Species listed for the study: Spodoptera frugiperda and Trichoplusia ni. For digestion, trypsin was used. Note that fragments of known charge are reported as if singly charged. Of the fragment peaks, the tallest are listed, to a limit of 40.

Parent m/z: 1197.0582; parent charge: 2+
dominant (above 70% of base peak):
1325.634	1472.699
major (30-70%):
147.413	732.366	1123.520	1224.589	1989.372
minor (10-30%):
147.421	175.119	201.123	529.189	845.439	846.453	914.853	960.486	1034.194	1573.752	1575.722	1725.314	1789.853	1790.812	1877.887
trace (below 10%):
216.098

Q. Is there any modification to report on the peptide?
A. None to report.

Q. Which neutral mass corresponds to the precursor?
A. First m/z − 1.00728, then × 2: 2392.102 Da.

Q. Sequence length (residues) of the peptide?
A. Residue count: 21.

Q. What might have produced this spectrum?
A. SLTNTSDTTFTTYDINLNESR - 99%

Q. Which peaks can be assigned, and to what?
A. y11 = 1325.634, y12 = 1472.699, y10 = 1224.589, y6 = 732.366, y9 = 1123.520, y13 = 1573.752, y8 = 960.486, y7 = 845.439, b2 = 201.123, y15 = 1789.853, y1 = 175.119, internal TN = 216.098

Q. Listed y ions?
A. y1, y6, y7, y8, y9, y10, y11, y12, y13 and y15.